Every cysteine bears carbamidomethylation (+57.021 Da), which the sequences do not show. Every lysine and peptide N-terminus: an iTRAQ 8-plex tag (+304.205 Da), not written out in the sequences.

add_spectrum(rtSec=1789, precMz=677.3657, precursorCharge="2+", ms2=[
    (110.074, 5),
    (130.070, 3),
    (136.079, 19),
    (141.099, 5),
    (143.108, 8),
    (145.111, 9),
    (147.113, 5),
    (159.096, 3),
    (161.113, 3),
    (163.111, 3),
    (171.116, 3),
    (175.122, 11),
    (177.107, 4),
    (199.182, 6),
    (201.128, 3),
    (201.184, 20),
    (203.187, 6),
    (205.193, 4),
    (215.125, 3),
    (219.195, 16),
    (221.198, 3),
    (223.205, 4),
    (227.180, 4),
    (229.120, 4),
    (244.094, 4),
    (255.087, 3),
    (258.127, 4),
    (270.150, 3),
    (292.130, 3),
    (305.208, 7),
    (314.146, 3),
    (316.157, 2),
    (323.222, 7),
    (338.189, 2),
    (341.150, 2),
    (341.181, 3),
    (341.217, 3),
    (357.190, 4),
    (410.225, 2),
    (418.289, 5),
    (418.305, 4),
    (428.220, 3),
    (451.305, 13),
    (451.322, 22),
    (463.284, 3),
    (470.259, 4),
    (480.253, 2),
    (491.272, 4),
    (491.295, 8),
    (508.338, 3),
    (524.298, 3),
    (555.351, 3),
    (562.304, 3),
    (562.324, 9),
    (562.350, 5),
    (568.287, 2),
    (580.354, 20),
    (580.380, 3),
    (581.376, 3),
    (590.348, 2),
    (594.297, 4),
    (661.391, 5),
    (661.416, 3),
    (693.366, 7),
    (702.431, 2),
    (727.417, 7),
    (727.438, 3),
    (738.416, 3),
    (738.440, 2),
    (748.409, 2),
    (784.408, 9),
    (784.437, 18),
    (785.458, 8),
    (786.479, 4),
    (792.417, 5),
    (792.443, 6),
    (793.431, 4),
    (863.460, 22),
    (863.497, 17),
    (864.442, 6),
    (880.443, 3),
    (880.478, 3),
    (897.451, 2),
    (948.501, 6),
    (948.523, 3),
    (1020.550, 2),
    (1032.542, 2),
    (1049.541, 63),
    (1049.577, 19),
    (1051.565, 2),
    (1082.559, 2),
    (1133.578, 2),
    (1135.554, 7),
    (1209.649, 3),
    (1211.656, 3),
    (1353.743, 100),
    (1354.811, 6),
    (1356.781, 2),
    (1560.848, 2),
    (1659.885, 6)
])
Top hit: WAVVNFSAR
Reliability: very likely, 90%
Other contenders: none close
Mods: only the fixed ones
Calculated mass: 1352.7508 Da
Intensity explained: 25%
Bonds covered: 5 of 8
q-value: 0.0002
Measured neutral mass: 1352.717 Da
Matched peaks: 305.208 -> tag ion; 316.157 -> y3-17; 338.189 -> y6-18^2; 480.253 -> y4; 491.295 -> b1; 562.324 -> b2; 594.297 -> y5; 661.391 -> b3; 693.366 -> y6; 792.443 -> y7; 863.460 -> y8; 1353.743 -> p

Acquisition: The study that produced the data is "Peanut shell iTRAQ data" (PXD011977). The specimen is from Arachis hypogaea. The sample: run type: fraction series; material: shell; extract: high-pH reversed-phase peptide fraction; itraq channels: mixed treatment conditions. Proteins were subjected to digestion with trypsin. The peptides were measured on TripleTOF 5600.